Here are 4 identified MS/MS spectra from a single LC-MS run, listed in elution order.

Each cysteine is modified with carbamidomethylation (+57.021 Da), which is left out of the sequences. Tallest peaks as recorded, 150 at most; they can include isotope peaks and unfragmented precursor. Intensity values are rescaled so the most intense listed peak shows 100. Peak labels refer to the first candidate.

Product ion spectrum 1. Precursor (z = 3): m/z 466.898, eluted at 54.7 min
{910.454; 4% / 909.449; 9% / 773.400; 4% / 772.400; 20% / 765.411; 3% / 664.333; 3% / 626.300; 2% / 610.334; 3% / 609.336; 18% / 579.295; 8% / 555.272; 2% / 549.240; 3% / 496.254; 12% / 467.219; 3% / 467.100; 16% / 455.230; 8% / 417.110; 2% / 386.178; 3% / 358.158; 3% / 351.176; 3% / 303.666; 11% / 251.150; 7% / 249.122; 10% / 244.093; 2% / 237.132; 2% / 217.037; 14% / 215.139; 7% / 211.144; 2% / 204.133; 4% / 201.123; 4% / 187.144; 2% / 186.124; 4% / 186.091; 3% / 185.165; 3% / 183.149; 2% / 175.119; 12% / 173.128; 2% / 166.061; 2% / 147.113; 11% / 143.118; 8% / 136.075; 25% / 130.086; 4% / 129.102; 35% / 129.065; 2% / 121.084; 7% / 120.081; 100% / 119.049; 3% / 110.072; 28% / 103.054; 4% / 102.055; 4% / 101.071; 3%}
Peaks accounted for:
102.055 → immonium E
110.072 → immonium H
120.081 → immonium F
121.084 → immonium F 13C
136.075 → immonium Y
173.128 → int LS-CO
175.119 → y1
201.123 → int LS
237.132 → int VH
244.093 → int EN
249.122 → a2
351.176 → int NVH
455.230 → y7++
496.254 → y4
609.336 → y5
610.334 → y5 13C
626.300 → y10++
772.400 → y6
773.400 → y6 13C
909.449 → y7
910.454 → y7 13C
Best candidate: FENVHYLSFSR
Confidence: 99%

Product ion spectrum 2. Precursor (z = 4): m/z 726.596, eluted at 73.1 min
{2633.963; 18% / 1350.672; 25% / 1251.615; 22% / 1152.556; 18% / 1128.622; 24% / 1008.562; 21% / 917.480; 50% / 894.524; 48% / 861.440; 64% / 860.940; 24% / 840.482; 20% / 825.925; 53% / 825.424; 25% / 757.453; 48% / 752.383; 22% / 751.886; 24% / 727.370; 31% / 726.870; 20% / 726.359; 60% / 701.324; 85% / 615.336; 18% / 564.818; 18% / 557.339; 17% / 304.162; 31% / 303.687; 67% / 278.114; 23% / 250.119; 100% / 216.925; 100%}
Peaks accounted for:
250.119 → a2
278.114 → b2
557.339 → y5
564.818 → y10++
615.336 → y11++
751.886 → y14++
752.383 → y14++ 13C
757.453 → y7
825.424 → y15++
860.940 → y16++
894.524 → y8
917.480 → y17++
1128.622 → y10
Best candidate: NYSDDTM(+15.99)NILAFTGDTPHHTVTPIAR
Confidence: 90%

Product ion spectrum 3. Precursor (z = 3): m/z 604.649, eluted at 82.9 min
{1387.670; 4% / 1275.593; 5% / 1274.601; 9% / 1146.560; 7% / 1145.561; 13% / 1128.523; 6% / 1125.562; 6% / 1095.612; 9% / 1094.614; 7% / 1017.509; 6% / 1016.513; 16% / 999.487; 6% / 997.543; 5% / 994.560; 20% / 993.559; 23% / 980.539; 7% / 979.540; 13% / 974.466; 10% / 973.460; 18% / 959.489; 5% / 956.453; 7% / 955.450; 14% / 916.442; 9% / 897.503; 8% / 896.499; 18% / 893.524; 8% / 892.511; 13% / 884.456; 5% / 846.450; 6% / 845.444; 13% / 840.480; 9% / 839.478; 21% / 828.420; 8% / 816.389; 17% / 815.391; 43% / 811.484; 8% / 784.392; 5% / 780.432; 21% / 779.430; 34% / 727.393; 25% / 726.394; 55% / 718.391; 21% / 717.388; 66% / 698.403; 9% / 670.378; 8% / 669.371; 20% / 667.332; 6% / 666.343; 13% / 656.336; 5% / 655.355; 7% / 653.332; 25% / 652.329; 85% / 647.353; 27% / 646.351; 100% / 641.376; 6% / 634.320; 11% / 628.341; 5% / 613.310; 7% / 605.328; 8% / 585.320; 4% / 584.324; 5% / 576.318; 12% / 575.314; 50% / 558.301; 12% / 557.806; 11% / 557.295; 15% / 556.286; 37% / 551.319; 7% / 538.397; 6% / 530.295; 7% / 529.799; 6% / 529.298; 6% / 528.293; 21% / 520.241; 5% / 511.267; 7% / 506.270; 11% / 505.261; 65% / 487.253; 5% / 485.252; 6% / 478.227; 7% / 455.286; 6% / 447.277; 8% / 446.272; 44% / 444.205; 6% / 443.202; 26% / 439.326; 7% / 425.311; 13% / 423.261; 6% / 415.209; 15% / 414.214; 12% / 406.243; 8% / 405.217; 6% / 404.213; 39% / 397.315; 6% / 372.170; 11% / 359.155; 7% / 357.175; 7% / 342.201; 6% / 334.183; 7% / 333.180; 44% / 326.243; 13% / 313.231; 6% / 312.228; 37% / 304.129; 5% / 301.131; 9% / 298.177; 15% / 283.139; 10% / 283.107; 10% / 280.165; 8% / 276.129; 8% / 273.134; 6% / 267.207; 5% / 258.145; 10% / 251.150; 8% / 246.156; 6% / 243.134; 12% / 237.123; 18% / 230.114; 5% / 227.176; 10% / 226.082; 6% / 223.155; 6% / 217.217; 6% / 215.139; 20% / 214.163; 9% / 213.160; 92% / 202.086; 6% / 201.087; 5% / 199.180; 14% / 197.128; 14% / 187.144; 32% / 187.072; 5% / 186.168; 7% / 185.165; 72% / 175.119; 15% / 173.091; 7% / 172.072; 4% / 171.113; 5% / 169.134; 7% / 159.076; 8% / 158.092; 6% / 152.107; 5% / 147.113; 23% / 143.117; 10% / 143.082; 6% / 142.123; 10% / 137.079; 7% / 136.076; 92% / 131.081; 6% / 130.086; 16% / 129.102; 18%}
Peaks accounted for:
129.102 → y1-H2O
130.086 → y1-NH3
136.076 → immonium Y
137.079 → immonium Y 13C
143.082 → b2
147.113 → y1
230.114 → int TAG
258.145 → y2-H2O
333.180 → y3
334.183 → y3 13C
359.155 → int TAGE
404.213 → y4
405.217 → y4 13C
414.214 → int YHL
415.209 → a4
443.202 → b4
444.205 → b4 13C
478.227 → y9-H2O++
485.252 → int AYHL
487.253 → y5-H2O
505.261 → y5
528.293 → a5
529.298 → a5 13C
556.286 → b5
557.295 → b5 13C
634.320 → y6-H2O
641.376 → a6
652.329 → y6
653.332 → y6 13C
669.371 → b6
670.378 → b6 13C
698.403 → a7
726.394 → b7
727.393 → b7 13C
811.484 → a8
815.391 → y7
816.389 → y7 13C
839.478 → b8
840.480 → b8 13C
896.499 → b9
897.503 → b9 13C
916.442 → y8
955.450 → y9-H2O
956.453 → y9-H2O 13C
973.460 → y9
974.466 → y9 13C
979.540 → b10-H2O
980.539 → b10-H2O 13C
997.543 → b10
1125.562 → y11-H2O
Best candidate: AAYHLLGLGTYFTAGEK
Confidence: 99%
Probably co-isolated: VLVILEEGNQAAELSAR, charge 3, m/z 604.67; its peaks: y1 175.119, b2 213.160, y2 246.156, b3 312.228, b4 425.311, y4 446.272, b5 538.397, y5 575.314, y6 646.351, y7 717.388, y8 845.444, y9 959.489, y10 1016.513, y11 1145.561, y12 1274.601, y13 1387.670

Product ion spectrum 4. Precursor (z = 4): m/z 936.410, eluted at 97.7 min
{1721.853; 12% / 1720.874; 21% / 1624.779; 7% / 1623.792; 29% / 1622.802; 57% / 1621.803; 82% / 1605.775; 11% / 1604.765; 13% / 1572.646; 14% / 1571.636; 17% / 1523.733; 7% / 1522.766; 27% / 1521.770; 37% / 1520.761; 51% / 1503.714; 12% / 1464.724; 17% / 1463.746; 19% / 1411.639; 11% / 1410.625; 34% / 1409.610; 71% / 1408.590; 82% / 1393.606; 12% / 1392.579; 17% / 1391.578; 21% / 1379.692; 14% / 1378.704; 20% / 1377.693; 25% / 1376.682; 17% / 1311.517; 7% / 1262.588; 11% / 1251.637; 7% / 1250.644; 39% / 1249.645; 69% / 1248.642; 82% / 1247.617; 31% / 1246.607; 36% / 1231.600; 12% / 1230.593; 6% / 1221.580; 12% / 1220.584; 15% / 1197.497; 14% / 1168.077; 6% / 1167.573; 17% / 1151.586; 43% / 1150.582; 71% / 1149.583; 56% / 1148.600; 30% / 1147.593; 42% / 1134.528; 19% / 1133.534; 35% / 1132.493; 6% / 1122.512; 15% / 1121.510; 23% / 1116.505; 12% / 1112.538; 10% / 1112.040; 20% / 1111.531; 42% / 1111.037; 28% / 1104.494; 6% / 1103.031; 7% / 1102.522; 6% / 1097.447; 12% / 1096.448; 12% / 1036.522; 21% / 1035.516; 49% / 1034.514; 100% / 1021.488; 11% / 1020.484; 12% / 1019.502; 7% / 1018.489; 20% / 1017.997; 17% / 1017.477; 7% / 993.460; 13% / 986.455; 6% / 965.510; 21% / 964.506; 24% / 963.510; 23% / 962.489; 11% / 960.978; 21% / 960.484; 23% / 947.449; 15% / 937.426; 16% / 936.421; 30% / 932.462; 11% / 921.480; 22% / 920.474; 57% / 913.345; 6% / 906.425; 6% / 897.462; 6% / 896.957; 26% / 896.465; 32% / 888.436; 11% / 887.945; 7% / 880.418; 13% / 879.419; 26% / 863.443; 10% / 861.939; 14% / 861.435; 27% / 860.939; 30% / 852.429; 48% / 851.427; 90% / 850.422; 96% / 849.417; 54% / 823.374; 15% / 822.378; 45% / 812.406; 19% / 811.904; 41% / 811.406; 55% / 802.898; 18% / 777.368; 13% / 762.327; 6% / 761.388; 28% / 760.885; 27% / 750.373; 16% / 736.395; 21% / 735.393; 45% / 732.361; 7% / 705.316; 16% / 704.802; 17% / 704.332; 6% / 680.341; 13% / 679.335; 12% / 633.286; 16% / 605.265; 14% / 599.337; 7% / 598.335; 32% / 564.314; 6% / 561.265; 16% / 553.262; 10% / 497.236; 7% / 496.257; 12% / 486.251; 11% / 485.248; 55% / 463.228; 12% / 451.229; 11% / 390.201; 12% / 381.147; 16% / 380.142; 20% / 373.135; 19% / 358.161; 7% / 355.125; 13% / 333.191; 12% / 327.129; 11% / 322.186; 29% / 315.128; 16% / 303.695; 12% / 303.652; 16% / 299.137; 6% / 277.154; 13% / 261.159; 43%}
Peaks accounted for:
322.186 → b3
333.191 → y2
451.229 → b4
496.257 → y3
497.236 → b9++
561.265 → b10++
564.314 → b5
679.335 → b6
704.802 → y11++
732.361 → b7-H2O
750.373 → b7
822.378 → y6
823.374 → y6 13C
851.427 → a8
852.429 → a8 13C
879.419 → b8
880.418 → b8 13C
993.460 → b9
1096.448 → y8
1097.447 → y8 13C
1104.494 → b10-NH3
1121.510 → b10
1122.512 → b10 13C
1197.497 → y9
1220.584 → b11
1221.580 → b11 13C
1391.578 → y11-NH3
1392.579 → y11-NH3 13C
1408.590 → y11
1571.636 → y12
1572.646 → y12 13C
Best candidate: LAHEIDAENQVGCMLAAGQYYPNTCNPNDYWK
Confidence: 99%
Probably co-isolated: FIENEEGKWLYLGEDGAAVTGSQTINGQHLYFR, charge 4, m/z 936.46; its peaks: b2 261.159, b3 390.201, y3 485.248, y4 598.335, b5 633.286, y5 735.393, b6 762.327, y7 920.474, b8 947.449, y8 1034.514, y9 1147.593, b10 1246.607, y10 1248.642, y13 1520.761, y14 1621.803, y15 1720.874

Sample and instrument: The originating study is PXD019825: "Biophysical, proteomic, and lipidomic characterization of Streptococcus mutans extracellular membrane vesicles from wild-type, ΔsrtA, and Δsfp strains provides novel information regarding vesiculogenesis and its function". This one is from Streptococcus mutans serotype C. The digesting enzyme was trypsin. Mass spectrometer used: Q Exactive HF.